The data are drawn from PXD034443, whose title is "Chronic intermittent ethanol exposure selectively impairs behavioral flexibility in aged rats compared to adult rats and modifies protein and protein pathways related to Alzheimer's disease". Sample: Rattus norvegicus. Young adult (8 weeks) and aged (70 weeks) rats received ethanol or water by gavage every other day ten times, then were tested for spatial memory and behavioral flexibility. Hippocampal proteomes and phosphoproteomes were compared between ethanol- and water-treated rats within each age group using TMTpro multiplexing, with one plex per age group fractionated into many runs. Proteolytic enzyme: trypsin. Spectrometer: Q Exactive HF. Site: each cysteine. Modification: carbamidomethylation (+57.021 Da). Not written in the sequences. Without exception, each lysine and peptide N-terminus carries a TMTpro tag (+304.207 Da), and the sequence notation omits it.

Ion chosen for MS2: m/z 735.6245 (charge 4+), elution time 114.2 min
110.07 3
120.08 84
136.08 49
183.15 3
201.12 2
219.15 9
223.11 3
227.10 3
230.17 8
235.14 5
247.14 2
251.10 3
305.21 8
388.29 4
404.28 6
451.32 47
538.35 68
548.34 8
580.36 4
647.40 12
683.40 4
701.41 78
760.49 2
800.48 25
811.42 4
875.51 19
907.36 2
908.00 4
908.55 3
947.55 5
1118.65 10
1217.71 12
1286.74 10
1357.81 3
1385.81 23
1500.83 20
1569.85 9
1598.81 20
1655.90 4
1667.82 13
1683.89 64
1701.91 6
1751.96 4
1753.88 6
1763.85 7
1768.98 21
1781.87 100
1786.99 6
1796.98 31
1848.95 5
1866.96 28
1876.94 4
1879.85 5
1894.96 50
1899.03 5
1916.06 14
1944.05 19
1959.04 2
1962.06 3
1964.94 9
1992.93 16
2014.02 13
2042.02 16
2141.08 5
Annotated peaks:
451.32 y1 +K
538.35 y2 +S
701.41 y3 +Y
800.48 y4 +V
947.55 y5 +F
404.28 b1 +V
548.34 b3 +GS
647.40 b4 +V
760.49 b5 +L
875.51 b6 +D
1118.65 b8 +SR
1217.71 b9 +V
1598.81 b12 +S(ph)VD
1879.85 b14 +S(ph)N
1992.93 b15 +L
683.40 y3-H2O
1286.74 b10-H3PO4
1385.81 b11-H3PO4
1500.83 b12-H3PO4
1667.82 b13-H3PO4
1781.87 b14-H3PO4
1894.96 b15-H3PO4
2042.02 b16-H3PO4
2141.08 b17-H3PO4
1964.94 a15
219.15 FV-CO internal
223.11 YS-CO internal
247.14 FV internal
251.10 YS internal
120.08 Imm-F
136.08 Imm-Y
305.21 tag ion
Sequence: VGSVLDSRVS(ph)VDS(ph)NLFVYSK (near certain)
Mods: phosphorylation on S10 and phosphorylation on S13; Theoretical neutral mass: 2938.4740 Da; Error: -1.7 ppm; Explained intensity: 71%; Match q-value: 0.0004; Species: Rattus norvegicus; Measured neutral mass: 2938.469 Da; Residues the ladder does not order: G2-S3, S7-R8, S10-D12, S13-N14